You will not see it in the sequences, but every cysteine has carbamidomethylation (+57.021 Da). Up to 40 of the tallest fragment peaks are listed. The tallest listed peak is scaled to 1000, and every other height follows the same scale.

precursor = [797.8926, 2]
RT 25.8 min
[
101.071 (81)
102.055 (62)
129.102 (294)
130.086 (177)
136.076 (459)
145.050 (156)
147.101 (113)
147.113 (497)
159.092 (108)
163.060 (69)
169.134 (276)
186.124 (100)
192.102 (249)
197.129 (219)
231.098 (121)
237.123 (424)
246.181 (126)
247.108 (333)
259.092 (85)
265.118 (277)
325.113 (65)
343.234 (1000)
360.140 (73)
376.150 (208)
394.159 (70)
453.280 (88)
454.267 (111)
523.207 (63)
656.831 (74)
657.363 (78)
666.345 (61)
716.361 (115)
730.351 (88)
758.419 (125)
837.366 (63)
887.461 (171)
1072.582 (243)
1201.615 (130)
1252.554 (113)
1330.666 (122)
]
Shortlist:
* YTEEGKETWQPVK: 0.99
PTMs: none; Calculated monoisotopic mass: 1593.7675 Da; Intensity explained: 89%; Backbone bonds with an ion: 10 of 12; Observed mass: 1593.771 Da; Stretches of unproven order: G5-K6, W9-Q10
Labelled peaks:
[
101.071 (81) imm. Q
102.055 (62) imm. E
129.102 (294) y1-H2O
130.086 (177) y1-NH3
136.076 (459) imm. Y
145.050 (156) unassigned
147.101 (113) unassigned
147.113 (497) y1
159.092 (108) imm. W
163.060 (69) unassigned
169.134 (276) PV-CO internal
186.124 (100) GK internal
192.102 (249) unassigned
197.129 (219) PV internal
231.098 (121) TE internal
237.123 (424) a2
246.181 (126) y2
247.108 (333) b2-H2O
259.092 (85) EE internal
265.118 (277) b2
325.113 (65) unassigned
343.234 (1000) y3
360.140 (73) TEE internal
376.150 (208) b3-H2O
394.159 (70) b3
453.280 (88) y4-H2O
454.267 (111) y4-NH3
523.207 (63) b4
656.831 (74) y11-H2O^2
657.363 (78) y5
666.345 (61) unassigned
716.361 (115) y12^2
730.351 (88) unassigned
758.419 (125) y6
837.366 (63) b7
887.461 (171) y7
1072.582 (243) y9
1201.615 (130) y10
1252.554 (113) b10
1330.666 (122) y11
]

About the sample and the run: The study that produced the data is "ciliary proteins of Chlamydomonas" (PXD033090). The specimen is from Chlamydomonas reinhardtii. Proteolysis was carried out with trypsin. MS instrument: Q Exactive HF | fragmentation: HCD.